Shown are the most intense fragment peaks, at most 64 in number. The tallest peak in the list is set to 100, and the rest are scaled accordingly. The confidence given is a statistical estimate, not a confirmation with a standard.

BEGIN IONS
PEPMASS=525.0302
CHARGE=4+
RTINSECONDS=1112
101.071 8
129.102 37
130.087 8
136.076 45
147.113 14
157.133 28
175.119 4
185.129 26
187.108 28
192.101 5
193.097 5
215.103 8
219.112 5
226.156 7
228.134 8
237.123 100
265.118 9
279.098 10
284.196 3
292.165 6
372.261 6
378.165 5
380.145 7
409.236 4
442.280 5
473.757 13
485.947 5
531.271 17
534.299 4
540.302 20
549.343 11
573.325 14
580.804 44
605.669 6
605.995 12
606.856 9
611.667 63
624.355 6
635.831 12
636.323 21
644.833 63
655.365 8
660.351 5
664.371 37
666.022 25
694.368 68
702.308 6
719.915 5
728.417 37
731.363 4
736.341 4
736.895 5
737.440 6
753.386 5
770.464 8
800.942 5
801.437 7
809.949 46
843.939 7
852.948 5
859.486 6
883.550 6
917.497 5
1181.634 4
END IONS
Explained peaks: 101.071 is imm Q | 129.102 is y_1-H2O+ | 130.087 is y_1-NH3+ | 136.076 is imm Y | 147.113 is y_1+ | 187.108 is int(DV-CO) | 215.103 is int(DV) | 226.156 is int(PK) | 228.134 is int(LN) | 237.123 is a_2+ | 265.118 is b_2+ | 279.098 is int(YD) | 292.165 is int(YK) | 372.261 is y_3+ | 378.165 is int(YDV) | 380.145 is b_3+ | 442.280 is y_7++ | 485.947 is y_12+++ | 540.302 is y_13+++ | 549.343 is y_9++ | 573.325 is y_14+++ | 606.856 is y_10++ | 611.667 is y_15+++ | 655.365 is y_11-H2O++ | 664.371 is y_11++ | 666.022 is y_16+++ | 728.417 is y_12++ | 770.464 is y_6+ | 800.942 is y_13-H2O++ | 801.437 is y_13-NH3++ | 809.949 is y_13++ | 859.486 is y_14++ | 883.550 is y_7+
Interpretation: TYDVYKDDTLLNRQPKK - near certain
Formula: C93H149N25O30; Share of listed intensity explained: 60%; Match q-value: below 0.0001; Taxon: Akkermansia muciniphila

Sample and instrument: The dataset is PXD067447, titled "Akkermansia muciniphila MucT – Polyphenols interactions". Species of origin: Akkermansia muciniphila ATCC BAA-835. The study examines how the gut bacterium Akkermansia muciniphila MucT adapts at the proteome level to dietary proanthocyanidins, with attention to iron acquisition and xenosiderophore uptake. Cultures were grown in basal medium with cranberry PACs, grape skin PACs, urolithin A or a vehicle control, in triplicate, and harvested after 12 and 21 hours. Sample details: strain: MucT (ATCC BAA-835); material: cells; medium: basal medium; treatment: vehicle control; time: 21 h. Peptides were produced with trypsin as the protease. Instrument: Orbitrap Exploris 480; fragmentation: HCD.